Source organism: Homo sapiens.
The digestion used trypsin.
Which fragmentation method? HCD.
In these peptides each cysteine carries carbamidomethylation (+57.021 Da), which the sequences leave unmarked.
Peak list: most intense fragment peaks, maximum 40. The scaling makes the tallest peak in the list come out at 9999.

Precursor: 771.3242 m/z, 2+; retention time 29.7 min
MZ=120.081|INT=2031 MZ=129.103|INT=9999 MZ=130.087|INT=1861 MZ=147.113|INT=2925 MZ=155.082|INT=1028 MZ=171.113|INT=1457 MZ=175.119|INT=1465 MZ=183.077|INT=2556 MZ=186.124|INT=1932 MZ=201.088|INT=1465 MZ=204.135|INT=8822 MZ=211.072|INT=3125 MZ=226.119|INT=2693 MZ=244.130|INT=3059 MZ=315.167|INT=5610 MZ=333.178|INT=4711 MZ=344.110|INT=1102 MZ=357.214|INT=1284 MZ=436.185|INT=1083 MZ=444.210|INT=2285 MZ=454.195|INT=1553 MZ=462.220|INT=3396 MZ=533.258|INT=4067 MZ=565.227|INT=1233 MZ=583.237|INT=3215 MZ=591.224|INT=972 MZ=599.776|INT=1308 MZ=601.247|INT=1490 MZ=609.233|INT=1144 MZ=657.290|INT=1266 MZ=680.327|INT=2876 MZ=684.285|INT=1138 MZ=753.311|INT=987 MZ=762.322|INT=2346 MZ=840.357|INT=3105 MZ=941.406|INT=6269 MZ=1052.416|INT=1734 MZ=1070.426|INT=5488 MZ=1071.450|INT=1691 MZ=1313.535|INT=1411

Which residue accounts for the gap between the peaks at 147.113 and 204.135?
It works out to 57.022, which fits glycine (G) (residue mass 57.021).

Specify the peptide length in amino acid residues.
13 amino acid residues.

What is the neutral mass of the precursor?
The expression (m/z − 1.00728) × 2 evaluates to 1540.634 Da.

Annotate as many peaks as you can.
immonium F (120.081), y(1)-H2O+ (129.103), y(1)-NH3+ (130.087), y(1)+ (147.113), y(2)-H2O+ (186.124), a(2)+ (201.088), y(2)+ (204.135), b(2)-H2O+ (211.072), int(DK) (244.130), y(3)-H2O+ (315.167), y(3)+ (333.178), b(3)+ (344.110), y(4)-H2O+ (444.210), b(4)-H2O+ (454.195), y(4)+ (462.220), y(5)+ (533.258), b(5)-H2O+ (583.237), y(10)++ (599.776), b(5)+ (601.247), y(11)++ (657.290), y(6)+ (680.327), b(6)-H2O+ (684.285), precursor-H2O++ (762.322), y(7)+ (840.357), y(8)+ (941.406)

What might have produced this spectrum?
[Acetyl]-ADDKETCFAEEGK, probability 99%

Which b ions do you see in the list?
b3 and b5.

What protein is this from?
Albumin (ALB, P02768), residues 585 to 597.

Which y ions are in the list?
y1, y2, y3, y4, y5, y6, y7, y8, y10 and y11.

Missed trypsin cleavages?
Yes; the enzyme missed 1, after K4.